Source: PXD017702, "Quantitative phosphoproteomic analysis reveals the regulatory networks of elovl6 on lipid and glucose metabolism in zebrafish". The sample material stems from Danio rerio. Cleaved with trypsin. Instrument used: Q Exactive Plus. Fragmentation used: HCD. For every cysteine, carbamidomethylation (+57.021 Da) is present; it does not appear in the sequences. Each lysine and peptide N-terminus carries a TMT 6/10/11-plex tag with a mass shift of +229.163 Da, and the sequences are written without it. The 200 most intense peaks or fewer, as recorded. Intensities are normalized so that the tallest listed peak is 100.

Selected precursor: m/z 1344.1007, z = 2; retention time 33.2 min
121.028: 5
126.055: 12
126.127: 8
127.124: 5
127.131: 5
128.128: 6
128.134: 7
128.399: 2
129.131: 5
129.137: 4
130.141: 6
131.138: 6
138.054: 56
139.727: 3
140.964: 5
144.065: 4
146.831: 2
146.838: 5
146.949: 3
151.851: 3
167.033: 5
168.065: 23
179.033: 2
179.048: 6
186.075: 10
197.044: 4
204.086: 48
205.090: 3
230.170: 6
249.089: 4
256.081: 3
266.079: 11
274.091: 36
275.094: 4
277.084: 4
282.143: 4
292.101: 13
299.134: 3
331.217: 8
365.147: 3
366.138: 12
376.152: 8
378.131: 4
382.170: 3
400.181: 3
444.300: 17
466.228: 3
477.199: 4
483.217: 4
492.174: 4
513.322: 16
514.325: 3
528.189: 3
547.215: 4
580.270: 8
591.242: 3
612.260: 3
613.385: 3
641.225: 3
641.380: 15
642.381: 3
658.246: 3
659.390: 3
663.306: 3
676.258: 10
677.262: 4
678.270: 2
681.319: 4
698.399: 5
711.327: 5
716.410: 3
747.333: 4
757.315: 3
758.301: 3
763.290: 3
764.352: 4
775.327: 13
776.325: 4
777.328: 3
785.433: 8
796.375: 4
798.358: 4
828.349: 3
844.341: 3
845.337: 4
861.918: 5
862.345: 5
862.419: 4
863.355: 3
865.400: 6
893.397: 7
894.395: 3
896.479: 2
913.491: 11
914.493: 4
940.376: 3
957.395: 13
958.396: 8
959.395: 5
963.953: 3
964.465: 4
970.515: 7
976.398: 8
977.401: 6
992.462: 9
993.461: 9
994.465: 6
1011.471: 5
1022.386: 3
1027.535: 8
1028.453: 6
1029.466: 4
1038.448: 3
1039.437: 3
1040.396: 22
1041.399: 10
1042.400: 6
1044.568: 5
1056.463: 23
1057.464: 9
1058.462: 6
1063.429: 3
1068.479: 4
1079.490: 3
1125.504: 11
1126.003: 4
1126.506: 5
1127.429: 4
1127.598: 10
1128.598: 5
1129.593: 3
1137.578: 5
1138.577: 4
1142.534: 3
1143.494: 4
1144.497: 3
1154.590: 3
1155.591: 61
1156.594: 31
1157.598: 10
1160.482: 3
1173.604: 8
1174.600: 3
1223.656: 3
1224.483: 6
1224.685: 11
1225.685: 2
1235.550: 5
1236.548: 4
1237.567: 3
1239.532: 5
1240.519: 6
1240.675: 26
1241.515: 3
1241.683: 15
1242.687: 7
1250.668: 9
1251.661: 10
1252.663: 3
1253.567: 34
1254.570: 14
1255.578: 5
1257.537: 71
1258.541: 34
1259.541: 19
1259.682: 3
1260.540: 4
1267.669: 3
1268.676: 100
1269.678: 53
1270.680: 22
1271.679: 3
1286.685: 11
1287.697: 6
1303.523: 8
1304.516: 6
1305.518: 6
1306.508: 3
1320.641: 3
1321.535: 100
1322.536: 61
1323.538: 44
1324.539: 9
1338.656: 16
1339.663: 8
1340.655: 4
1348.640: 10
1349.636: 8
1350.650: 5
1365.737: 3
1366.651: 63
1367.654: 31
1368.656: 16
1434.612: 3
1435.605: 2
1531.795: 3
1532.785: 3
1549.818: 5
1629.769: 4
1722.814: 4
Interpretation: TLS(+79.97)QGSQGGQLPPSPSNTM(+15.99)EVSC, probability 0.99
Mods: phosphorylation on S3 and oxidation on M19; Elemental formula: C103[13C]4H177N29[15N]O44PS2; Monoisotopic mass: 2686.1819 Da; Precursor neutral mass: 2686.187 Da; Order not fixed by the main ion series: S3-G5, S6-Q7, P15-T18, M19-E20
Explained peaks:
179.05 → y1
266.08 → y2
365.15 → y3
641.23 → y5
1040.40 → y9
1127.43 → y10
1224.48 → y11
1321.54 → y12
1434.61 → y13
331.22 → b1
444.30 → b2
796.38 → b5
1011.47 → b7
1068.48 → b8
1125.50 → b9
1253.57 → b10
1366.65 → b11
678.27 → y6-CH4SO
976.40 → y9-CH4SO
1022.39 → y9-H2O
1063.43 → y10-CH4SO
1160.48 → y11-CH4SO
1257.54 → y12-CH4SO
1303.52 → y12-H2O
513.32 → b3-H3PO4
641.38 → b4-H3PO4
698.40 → b5-H3PO4
785.43 → b6-H3PO4
865.40 → b6-H2O
913.49 → b7-H3PO4
993.46 → b7-H2O
970.52 → b8-H3PO4
1027.54 → b9-H3PO4
1155.59 → b10-H3PO4
1235.55 → b10-H2O
1268.68 → b11-H3PO4
1348.64 → b11-H2O
1365.74 → b12-H3PO4
1549.82 → b14-H3PO4
1629.77 → b14-H2O
1338.66 → a11
249.09 → TM(+15.99) internal
277.08 → M(+15.99)E internal
282.14 → PPS internal
299.13 → PSN internal
376.15 → M(+15.99)EV internal
378.13 → TM(+15.99)E internal
400.18 → PSNT internal
466.23 → PPSPS internal
477.20 → TM(+15.99)EV internal
483.22 → PSPSN internal
492.17 → NTM(+15.99)E internal
547.22 → PSNTM(+15.99) internal
580.27 → PPSPSN internal
676.26 → PSNTM(+15.99)E internal
230.17 → cleaved tag
126.13 → reporter ion
127.12 → reporter ion
127.13 → reporter ion
128.13 → reporter ion
128.13 → reporter ion
129.13 → reporter ion
129.14 → reporter ion
130.14 → reporter ion
131.14 → reporter ion
514.33 → b3-H3PO4 isotope
642.38 → b4-H3PO4 isotope
677.26 → PSNTM(+15.99)E internal isotope
914.49 → b7-H3PO4 isotope
977.40 → y9-CH4SO isotope
994.47 → b7-H2O isotope
1041.40 → y9 isotope
1042.40 → y9 2nd isotope
1126.51 → b9 isotope
1156.59 → b10-H3PO4 isotope
1157.60 → b10-H3PO4 2nd isotope
1236.55 → b10-H2O isotope
1254.57 → b10 isotope
1255.58 → b10 2nd isotope
1258.54 → y12-CH4SO isotope
1259.54 → y12-CH4SO 2nd isotope
1260.54 → y12-CH4SO 3rd isotope
1269.68 → b11-H3PO4 isotope
1270.68 → b11-H3PO4 2nd isotope
1271.68 → b11-H3PO4 3rd isotope
1304.52 → y12-H2O isotope
1305.52 → y12-H2O 2nd isotope
1322.54 → y12 isotope
1323.54 → y12 2nd isotope
1324.54 → y12 3rd isotope
1339.66 → a11 isotope
1340.66 → a11 2nd isotope
1349.64 → b11-H2O isotope
1350.65 → b11-H2O 2nd isotope
1367.65 → b11 isotope
1368.66 → b11 2nd isotope
1435.61 → y13 isotope